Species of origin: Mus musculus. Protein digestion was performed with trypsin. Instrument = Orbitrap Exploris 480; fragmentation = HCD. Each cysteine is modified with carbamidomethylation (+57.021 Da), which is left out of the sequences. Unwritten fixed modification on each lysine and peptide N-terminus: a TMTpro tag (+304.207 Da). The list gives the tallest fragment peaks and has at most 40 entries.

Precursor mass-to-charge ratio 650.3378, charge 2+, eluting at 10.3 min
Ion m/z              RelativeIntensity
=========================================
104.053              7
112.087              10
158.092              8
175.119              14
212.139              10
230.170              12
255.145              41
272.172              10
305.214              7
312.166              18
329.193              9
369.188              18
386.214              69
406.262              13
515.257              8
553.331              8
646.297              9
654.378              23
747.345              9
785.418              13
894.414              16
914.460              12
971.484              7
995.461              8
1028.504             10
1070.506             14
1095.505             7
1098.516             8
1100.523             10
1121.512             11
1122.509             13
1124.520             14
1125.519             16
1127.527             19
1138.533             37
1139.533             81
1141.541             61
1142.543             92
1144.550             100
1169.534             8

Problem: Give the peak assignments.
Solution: y1 +R = 175.119 | y2 +P = 272.172 | y3 +G = 329.193 | y4 +G = 386.214 | y5 +E = 515.257 | y6 +M = 646.297 | y7 +T = 747.345 | y8 +F = 894.414 | b1 +T = 406.262 | b2 +F = 553.331 | b3 +T = 654.378 | b4 +M = 785.418 | b5 +E = 914.460 | b6 +G = 971.484 | b7 +G = 1028.504 | y1-17 = 158.092 | y2-17 = 255.145 | y3-17 = 312.166 | y4-17 = 369.188 | imm M = 104.053 | imm R-17 = 112.087 | intact tag = 305.214

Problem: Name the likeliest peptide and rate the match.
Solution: {"TFTMEGGPR": "secure"}

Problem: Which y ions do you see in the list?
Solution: y1, y2, y3, y4, y5, y6, y7 and y8.

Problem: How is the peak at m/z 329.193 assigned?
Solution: The ion y3 gives the peak at m/z 329.193; it corresponds to the last 3 residues (GPR), charge 1+.